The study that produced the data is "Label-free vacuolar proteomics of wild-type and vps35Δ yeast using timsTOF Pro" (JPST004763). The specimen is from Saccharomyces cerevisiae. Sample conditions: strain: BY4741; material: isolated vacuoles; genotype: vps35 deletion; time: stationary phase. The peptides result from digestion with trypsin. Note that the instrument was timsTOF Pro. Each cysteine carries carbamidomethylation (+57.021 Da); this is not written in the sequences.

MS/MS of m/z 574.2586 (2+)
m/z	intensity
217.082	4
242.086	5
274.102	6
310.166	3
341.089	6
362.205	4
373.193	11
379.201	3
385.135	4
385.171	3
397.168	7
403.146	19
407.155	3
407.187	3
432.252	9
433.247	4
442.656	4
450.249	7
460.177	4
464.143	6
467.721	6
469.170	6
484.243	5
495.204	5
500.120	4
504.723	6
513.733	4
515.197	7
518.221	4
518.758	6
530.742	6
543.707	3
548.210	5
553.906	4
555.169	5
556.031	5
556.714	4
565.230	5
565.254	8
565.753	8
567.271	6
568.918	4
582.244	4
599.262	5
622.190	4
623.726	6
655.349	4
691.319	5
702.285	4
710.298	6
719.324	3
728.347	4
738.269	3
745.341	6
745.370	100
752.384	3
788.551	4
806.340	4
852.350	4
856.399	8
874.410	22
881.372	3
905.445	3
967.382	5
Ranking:
- SGEEPSEAVDK, probability 90%
Chemical formula: C46H74N12O22
Theoretical neutral mass: 1146.5041 Da
Error: -1.2 ppm
Explained intensity: 50%
Cleavages seen: 4 of 10
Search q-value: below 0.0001
Source protein: Mitochondrial escape protein 2 (YME2, P32843)
Observed mass: 1146.503 Da
Labelled peaks: 217.082 = internal-SE, 274.102 = b(3), 373.193 = y(7)^2+, 385.135 = b(4)-18, 385.171 = internal-PSEA, 403.146 = b(4), 432.252 = y(4), 484.243 = internal-PSEAV, 530.742 = y(10)^2+, 565.254 = precursor-18^2+, 565.753 = precursor-17^2+, 599.262 = internal-PSEAVD, 728.347 = y(7)-17, 745.370 = y(7), 856.399 = y(8)-18, 874.410 = y(8)